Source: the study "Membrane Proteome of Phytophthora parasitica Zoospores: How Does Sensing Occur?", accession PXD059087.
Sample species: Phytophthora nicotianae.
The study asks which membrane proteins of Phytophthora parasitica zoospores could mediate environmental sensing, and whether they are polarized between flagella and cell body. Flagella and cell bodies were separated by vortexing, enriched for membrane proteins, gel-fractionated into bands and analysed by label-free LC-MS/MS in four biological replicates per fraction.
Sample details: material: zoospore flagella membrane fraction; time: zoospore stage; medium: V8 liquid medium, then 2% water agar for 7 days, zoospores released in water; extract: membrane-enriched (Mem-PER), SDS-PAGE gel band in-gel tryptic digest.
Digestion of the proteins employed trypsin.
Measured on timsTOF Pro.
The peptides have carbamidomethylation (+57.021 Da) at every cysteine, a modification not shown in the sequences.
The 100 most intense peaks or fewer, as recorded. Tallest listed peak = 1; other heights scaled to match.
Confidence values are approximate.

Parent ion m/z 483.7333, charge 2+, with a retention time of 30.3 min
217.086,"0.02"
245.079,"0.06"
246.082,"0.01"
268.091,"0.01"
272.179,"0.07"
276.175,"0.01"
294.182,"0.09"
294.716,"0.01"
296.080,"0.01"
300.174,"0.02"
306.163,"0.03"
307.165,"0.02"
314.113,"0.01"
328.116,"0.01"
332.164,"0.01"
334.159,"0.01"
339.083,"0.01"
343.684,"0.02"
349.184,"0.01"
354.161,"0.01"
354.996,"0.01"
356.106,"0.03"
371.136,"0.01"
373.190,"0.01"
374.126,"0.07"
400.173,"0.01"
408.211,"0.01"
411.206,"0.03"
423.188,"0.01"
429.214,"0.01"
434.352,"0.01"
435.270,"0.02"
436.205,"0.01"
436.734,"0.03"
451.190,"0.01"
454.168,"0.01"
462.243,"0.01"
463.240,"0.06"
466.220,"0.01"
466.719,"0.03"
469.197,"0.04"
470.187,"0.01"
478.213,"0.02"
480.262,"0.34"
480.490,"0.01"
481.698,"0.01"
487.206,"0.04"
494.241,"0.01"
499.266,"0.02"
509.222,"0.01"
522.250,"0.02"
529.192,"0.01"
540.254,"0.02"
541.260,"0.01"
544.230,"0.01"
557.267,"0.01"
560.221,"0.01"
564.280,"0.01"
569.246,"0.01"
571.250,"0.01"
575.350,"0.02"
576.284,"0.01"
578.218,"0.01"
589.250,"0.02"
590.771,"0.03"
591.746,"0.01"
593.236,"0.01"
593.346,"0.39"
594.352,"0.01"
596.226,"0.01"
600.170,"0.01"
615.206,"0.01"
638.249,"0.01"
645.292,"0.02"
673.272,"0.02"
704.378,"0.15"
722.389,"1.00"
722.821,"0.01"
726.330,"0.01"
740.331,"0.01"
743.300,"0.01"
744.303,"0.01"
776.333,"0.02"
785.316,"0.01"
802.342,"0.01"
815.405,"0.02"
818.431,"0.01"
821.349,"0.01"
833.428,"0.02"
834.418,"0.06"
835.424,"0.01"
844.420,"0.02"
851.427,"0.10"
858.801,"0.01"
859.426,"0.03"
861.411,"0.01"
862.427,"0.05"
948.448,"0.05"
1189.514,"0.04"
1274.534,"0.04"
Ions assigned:
mz,ion
294.182,y2 +FK
480.262,y3 +W
593.346,y4 +L
722.389,y5 +E
851.427,y6 +E
245.079,b2 +DE
374.126,b3 +E
487.206,b4 +L
463.240,y3-17
704.378,y5-18
833.428,y6-18
834.418,y6-17
356.106,b3-18
469.197,b4-18
802.342,b6-18
217.086,a2
272.179,internal LW-28
300.174,internal LW
411.206,internal ELW-18
429.214,internal ELW
576.284,internal ELWF
246.082,b2+i
594.352,y4+i
835.424,y6-17+i
Peptide call: DEELWFK
Estimated probability: 99%
Mods: none
Monoisotopic mass: 965.4494 Da
Backbone bonds with an ion: 5 of 6
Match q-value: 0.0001
Measured neutral mass: 965.452 Da
Residues whose order the peaks leave open: F6-K7